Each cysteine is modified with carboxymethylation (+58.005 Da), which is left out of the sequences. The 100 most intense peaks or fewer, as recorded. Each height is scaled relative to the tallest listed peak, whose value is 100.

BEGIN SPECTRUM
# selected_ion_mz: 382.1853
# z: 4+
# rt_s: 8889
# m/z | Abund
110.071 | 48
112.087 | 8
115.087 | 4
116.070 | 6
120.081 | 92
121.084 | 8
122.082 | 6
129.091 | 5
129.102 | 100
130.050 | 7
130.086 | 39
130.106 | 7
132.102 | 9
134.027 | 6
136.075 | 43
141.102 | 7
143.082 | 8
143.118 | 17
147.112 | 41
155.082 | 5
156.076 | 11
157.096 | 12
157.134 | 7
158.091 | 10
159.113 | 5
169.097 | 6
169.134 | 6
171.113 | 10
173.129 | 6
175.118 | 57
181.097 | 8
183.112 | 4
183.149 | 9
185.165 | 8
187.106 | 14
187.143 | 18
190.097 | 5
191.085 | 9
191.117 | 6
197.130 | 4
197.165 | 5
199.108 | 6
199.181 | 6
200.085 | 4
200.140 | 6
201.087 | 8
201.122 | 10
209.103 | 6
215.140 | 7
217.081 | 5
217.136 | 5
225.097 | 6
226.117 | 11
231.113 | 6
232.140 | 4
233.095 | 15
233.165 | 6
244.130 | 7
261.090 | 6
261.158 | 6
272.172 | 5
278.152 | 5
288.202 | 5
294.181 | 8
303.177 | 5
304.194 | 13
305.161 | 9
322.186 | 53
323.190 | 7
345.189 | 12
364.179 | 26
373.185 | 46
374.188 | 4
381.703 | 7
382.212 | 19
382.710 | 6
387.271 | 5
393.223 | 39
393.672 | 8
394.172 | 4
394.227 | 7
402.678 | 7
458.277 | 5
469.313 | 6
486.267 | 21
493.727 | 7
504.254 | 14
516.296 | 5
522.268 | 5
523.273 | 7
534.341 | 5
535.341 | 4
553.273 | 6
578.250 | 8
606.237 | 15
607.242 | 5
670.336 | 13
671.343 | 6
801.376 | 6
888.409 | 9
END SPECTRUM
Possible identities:
1) VCHAHPTLSEAFR [99%]
Modified residues: only the fixed ones; Chemical formula: C66H100N20O20S; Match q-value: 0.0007; Order taken from the database: V1-C2, H3-H5, P6-T7, L8-S9
Fragment matches: 120.081 imm. F, 175.118 y1, 322.186 y2, 110.071 imm. H, 393.223 y3, 233.095 a2, 606.237 b5, 504.254 y4-H2O, 158.091 y1-NH3, 305.161 y2-NH3, 393.672 b7-H2O^2+, 578.250 a5, 121.084 imm. F M+1, 112.087 imm. R-NH3, 493.727 b9-H2O^2+, 402.678 b7^2+, 323.190 y2 M+1, 394.227 y3 M+1, 261.090 b2, 607.242 b5 M+1, 522.268 y4, 394.172 b7-H2O^2+ M+1

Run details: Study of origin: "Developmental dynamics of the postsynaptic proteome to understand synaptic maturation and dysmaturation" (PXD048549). Species in the dataset: Callithrix jacchus and Mus musculus. The enzyme used for digestion was trypsin. Instrument: Q Exactive HF-X (fragmentation by HCD).